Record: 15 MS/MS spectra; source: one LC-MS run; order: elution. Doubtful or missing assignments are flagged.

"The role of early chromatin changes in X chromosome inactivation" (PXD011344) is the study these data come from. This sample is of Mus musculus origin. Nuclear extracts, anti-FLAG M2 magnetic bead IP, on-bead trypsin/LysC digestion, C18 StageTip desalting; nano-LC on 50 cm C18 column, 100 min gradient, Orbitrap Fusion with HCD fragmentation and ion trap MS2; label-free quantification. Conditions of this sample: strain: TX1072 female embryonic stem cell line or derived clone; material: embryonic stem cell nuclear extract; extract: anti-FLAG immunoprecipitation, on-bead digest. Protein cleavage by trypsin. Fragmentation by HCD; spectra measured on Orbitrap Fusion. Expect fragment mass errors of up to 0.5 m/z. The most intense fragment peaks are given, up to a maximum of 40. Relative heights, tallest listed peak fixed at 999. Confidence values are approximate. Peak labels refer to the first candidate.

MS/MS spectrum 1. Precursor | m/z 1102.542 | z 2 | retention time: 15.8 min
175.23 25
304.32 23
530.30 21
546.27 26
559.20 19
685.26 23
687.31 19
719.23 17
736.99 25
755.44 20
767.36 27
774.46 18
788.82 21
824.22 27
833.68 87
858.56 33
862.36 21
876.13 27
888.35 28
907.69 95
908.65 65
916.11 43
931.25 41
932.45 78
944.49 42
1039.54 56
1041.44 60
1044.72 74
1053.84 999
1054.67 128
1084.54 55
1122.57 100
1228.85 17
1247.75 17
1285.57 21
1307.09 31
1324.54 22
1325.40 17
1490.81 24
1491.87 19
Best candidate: no reliable match

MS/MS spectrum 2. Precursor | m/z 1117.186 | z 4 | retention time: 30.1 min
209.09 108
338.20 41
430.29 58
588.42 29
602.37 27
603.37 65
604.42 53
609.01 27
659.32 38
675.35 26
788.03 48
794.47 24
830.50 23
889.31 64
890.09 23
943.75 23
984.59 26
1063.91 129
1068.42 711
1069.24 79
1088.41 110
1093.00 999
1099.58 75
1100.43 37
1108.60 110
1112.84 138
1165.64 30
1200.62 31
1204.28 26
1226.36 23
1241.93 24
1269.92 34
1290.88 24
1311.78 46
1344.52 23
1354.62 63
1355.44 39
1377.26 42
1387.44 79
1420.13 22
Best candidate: no confident match

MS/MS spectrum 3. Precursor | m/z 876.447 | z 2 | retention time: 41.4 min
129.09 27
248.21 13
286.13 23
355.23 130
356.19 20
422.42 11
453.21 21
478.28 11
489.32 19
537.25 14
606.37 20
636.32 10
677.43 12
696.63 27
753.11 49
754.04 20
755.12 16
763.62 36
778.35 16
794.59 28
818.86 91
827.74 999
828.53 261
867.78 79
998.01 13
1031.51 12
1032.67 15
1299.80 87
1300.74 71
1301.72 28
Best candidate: no peptide assigned

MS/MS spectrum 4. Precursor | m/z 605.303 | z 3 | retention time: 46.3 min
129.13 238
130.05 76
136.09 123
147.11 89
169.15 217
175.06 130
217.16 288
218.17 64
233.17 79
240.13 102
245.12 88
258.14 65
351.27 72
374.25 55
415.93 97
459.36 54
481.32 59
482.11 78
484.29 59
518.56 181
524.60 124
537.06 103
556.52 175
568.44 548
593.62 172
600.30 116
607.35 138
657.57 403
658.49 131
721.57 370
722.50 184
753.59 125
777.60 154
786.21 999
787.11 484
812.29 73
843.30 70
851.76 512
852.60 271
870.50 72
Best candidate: none found

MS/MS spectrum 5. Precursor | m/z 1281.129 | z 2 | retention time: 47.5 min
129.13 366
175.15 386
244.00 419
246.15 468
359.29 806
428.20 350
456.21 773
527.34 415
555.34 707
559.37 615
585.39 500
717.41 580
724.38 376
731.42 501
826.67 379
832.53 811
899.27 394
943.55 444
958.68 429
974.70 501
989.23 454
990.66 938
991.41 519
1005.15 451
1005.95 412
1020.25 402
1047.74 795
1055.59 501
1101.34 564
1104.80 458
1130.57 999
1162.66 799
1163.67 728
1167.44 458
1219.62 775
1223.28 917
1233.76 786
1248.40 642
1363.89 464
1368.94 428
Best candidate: unknown

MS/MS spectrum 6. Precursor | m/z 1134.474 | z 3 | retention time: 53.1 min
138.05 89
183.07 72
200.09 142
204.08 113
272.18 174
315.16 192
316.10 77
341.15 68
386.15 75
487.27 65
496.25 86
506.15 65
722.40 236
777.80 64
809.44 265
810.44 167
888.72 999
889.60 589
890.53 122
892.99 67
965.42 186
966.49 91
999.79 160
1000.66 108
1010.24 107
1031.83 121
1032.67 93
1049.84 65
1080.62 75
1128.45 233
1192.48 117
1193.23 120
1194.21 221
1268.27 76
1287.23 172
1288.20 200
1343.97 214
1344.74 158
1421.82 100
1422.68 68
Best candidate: no peptide assigned

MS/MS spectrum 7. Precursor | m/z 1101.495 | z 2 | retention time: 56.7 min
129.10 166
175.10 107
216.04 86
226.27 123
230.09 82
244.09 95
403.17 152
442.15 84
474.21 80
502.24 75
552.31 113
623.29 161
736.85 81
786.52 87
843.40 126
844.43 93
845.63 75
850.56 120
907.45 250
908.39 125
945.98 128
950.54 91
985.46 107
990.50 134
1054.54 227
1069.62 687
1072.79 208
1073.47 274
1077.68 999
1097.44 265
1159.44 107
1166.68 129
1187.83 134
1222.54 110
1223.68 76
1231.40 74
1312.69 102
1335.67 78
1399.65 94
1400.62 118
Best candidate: none found

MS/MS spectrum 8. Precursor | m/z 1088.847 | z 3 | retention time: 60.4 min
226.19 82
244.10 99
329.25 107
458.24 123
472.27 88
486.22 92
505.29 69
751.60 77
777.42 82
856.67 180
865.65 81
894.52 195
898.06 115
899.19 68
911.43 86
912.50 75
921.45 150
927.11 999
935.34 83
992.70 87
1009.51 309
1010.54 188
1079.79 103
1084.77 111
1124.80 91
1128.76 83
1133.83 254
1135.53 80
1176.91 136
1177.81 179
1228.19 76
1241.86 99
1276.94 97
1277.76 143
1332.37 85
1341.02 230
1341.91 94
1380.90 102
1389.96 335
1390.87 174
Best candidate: no confident match

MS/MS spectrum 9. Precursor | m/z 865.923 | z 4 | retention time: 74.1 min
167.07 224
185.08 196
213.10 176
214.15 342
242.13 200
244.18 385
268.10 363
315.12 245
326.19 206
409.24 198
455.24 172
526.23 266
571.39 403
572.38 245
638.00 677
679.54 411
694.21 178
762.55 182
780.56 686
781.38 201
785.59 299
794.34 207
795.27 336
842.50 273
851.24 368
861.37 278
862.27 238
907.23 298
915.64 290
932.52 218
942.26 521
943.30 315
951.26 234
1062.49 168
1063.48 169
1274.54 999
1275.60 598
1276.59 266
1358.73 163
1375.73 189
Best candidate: no peptide assigned

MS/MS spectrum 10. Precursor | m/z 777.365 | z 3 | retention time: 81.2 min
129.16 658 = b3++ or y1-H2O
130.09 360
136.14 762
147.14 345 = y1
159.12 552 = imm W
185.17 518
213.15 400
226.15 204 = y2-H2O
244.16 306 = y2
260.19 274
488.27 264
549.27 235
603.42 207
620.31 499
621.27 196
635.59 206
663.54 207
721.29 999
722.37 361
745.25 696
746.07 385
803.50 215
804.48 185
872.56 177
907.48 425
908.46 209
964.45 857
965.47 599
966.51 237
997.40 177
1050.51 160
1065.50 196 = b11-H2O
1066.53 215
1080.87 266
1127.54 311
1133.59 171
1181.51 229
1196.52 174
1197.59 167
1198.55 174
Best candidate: KAGLGPTEEEATGEEEWNSAPK, probability 0.60

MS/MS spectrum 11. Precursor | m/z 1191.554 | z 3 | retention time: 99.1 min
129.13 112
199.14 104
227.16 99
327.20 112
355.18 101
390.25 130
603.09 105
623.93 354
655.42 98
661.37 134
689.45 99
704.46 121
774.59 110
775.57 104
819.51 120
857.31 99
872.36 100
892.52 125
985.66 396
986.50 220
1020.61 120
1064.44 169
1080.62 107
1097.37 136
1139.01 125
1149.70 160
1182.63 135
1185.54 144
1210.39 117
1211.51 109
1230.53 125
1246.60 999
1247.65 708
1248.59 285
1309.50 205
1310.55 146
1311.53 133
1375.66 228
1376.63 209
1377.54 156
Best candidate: none found

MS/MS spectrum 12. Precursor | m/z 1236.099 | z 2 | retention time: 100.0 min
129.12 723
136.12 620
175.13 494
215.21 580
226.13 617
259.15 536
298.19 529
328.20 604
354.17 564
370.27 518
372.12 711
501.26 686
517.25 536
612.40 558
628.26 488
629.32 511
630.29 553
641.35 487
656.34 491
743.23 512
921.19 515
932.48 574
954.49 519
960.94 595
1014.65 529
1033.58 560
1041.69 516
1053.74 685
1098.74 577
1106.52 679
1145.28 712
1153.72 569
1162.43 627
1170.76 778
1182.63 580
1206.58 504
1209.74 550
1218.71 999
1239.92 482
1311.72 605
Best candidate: unknown

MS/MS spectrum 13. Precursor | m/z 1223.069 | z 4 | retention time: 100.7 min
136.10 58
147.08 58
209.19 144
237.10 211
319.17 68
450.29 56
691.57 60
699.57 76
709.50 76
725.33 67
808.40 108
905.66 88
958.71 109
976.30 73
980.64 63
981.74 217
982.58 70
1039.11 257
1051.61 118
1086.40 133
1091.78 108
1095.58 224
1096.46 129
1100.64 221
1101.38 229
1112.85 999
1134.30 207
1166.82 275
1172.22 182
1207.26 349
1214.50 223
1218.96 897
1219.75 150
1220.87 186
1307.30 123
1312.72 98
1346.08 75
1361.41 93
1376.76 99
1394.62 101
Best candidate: unassigned

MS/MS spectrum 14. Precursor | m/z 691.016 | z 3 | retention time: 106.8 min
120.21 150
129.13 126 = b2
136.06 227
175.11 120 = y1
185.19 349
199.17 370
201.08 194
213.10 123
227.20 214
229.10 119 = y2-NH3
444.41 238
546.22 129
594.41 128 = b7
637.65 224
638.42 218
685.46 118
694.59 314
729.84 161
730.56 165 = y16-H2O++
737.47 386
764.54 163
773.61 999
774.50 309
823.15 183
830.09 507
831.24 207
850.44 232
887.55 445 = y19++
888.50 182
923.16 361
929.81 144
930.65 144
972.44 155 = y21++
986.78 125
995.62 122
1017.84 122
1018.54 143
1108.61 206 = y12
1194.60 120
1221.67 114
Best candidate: AGAPISPARAAGSCAASSEGLAR, probability 0.45

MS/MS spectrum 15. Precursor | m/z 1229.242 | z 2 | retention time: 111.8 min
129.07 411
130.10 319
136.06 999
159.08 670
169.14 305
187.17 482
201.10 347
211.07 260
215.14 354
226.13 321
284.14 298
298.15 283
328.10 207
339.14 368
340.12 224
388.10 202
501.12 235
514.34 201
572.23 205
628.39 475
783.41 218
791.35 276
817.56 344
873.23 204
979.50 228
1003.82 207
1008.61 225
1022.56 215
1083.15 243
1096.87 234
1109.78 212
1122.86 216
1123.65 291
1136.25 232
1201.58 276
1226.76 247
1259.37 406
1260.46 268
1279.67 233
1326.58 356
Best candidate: no reliable match